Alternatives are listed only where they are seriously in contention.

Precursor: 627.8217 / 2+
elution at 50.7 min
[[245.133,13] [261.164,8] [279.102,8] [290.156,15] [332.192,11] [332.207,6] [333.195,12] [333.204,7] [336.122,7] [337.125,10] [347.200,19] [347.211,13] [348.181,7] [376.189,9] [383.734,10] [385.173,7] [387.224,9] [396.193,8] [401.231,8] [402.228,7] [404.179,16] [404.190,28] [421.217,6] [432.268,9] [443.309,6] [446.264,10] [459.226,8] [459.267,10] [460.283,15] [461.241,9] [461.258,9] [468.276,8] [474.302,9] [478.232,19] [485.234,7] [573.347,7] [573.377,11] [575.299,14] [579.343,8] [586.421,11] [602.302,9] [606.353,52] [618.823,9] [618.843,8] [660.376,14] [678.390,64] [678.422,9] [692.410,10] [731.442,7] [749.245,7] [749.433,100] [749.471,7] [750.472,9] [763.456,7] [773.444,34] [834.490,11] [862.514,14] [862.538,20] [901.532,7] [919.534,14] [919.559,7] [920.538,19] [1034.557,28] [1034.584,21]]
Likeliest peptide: GYDGLAAFLAEK - confident
PTMs: none
Chemical formula: C58H87N13O18
Calculated mass: 1253.6292 Da
Mass error: -0.3 ppm
Share of listed intensity explained: 34%
Cleavages seen: 7 of 11
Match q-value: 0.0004
Matched peaks:
  749.433 y7
  678.390 y6
  1034.557 y10
  347.200 y3
  460.283 y4
  290.156 int(AAF)
  660.376 y6-H2O
  862.514 y8
  919.534 y9
  618.823 parent-H2O 2+
  336.122 b3
  901.532 y9-H2O

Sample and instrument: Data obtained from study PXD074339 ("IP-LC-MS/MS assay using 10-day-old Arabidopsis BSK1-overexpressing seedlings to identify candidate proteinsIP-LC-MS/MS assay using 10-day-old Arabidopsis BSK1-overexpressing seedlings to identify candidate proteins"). In terms of species, the sample is from Arabidopsis thaliana. Experimental condition: material: seedlings; time: 10 days; extract: anti-GFP immunoprecipitation. Peptides were generated by digestion with trypsin. The measurements used timsTOF Pro as the mass spectrometer and CID for fragmentation.